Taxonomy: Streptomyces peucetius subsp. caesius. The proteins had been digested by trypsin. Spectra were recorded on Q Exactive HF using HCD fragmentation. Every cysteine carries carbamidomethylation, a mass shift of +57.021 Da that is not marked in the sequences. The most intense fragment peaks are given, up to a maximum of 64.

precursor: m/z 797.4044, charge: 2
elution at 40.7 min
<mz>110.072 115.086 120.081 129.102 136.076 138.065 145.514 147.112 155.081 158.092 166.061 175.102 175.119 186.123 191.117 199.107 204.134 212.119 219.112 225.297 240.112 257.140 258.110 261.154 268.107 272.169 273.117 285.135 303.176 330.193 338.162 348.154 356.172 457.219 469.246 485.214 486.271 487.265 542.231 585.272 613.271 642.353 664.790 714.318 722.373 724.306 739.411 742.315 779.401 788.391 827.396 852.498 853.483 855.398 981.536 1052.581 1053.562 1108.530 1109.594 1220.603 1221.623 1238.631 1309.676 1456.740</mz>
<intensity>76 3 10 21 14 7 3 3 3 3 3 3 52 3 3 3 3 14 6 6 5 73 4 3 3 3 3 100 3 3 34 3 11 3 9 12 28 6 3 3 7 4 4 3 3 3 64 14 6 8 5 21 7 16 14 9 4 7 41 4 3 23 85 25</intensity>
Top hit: HFAEGAELPGVPVDR - 99%
PTMs: none
Calculated monoisotopic mass: 1592.7947 Da
Matched intensity: 84%
Backbone bonds with an ion: 11 of 14
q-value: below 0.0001
Residues the ladder does not order: G10-V11, P12-D14
Assigned peaks: b2 285.135 | y13 1309.676 | imm. H 110.072 | a2 257.140 | y7 739.411 | y1 175.119 | y11 1109.594 | b3-18 338.162 | y4 486.271 | y14 1456.740 | y12 1238.631 | y8 852.498 | b8 855.398 | y9 981.536 | b7 742.315 | b4 485.214 | b3 356.172 | imm. F 120.081 | y10 1052.581 | y4-17 469.246 | parent-18^2 788.391 | b6 613.271 | b11 1108.530 | FA internal 219.112 | y6 642.353 | AEG internal 258.110 | b7-18 724.306 | y1-17 158.092 | PG internal 155.081 | a4 457.219 | b5 542.231 | y12-17 1221.623 | y2-17 273.117 | FAE internal 348.154 | a7 714.318 | FA-28 internal 191.117